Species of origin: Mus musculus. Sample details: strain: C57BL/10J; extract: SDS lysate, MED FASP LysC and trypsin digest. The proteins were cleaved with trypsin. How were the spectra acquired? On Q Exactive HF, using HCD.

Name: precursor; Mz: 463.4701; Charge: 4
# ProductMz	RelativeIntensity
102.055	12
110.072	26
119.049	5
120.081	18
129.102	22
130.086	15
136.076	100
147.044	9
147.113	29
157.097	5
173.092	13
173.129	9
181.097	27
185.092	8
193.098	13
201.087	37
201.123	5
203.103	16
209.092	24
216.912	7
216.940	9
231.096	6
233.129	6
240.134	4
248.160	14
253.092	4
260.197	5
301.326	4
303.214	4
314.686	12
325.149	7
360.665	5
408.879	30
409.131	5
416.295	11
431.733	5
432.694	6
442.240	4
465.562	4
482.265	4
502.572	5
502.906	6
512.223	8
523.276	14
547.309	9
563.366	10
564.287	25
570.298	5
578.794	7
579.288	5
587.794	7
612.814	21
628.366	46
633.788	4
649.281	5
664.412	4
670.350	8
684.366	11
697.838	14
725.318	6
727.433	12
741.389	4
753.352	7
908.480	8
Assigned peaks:
a1	102.055
imm(H)	110.072
imm(F)	120.081
y1-H2O	129.102
y1-NH3	130.086
imm(Y)	136.076
y1	147.113
b2-H2O	209.092
y2	303.214
y3	416.295
y11^3+	465.562
y8^2+	523.276
y4	563.366
y9-H2O^2+	578.794
y9-NH3^2+	579.288
y9^2+	587.794
y5	664.412
y11^2+	697.838
y12-H2O^2+	753.352
y7	908.480
Peptide matches:
1. EPTEGYEHDETFLRK | 99%
PTMs: none | Calculated mass: 1849.8483 Da | Precursor mass error: +1.6 ppm | Explained intensity: 43% | Backbone bonds with an ion: 9 of 14 | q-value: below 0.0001 | Protein's organism: Mus musculus